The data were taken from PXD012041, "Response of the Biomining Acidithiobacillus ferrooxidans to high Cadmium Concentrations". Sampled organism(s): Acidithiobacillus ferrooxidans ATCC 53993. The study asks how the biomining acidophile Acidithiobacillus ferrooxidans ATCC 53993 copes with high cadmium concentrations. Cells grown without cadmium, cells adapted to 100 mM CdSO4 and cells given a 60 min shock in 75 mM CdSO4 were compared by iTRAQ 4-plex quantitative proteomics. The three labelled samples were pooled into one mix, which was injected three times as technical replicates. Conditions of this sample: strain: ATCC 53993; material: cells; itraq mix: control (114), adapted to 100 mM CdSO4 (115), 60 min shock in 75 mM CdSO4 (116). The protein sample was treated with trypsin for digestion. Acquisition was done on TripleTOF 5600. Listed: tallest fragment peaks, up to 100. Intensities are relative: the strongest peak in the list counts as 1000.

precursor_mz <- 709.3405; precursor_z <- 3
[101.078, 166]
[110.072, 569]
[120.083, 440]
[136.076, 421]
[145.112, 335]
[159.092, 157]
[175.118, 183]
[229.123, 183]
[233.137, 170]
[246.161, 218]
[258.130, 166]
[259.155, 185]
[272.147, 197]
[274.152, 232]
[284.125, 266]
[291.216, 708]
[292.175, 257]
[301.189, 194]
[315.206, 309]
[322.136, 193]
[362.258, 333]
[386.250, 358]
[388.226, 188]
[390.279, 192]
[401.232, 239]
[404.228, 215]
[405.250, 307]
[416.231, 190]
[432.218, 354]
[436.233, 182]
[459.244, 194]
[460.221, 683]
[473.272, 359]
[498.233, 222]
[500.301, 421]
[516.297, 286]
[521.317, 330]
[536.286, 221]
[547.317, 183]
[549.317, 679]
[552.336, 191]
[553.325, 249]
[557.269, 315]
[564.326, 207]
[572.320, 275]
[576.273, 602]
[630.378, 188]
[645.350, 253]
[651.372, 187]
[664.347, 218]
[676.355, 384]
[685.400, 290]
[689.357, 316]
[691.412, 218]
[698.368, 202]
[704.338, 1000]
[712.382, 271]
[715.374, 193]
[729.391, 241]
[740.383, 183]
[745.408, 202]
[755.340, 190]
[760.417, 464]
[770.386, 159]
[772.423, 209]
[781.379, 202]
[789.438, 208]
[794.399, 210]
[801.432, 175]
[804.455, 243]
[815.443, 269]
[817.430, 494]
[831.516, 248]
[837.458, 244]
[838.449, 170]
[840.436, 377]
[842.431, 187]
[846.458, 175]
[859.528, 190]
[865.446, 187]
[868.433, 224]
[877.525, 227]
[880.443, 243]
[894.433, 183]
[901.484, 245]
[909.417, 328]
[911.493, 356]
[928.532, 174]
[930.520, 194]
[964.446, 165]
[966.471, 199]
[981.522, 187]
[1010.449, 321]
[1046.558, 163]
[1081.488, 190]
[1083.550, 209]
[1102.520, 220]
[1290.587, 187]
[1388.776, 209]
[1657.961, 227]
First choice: (+144.10)-EGEPFILDATC(+45.99)AIGDQTR
Estimated confidence: 0.99
Molecular formula: C87[13C]3H144N23[15N]O31S2
Explained intensity: 22%
Backbone bonds with an ion: 12 of 17
Protein match: Pyruvate kinase (pyk, A0A2W1K120)
Location: 87-104
Peak assignments:
ion	m/z
Imm-F	120.083
y1	175.118
a1	246.161
b1	274.152
int. GEP	284.125
y3	404.228
a3	432.218
b3	460.221
b4	557.269
y5	576.273
y6	689.357
b5	704.338
b6	817.430
b7	930.520
y9	1010.449
y10	1081.488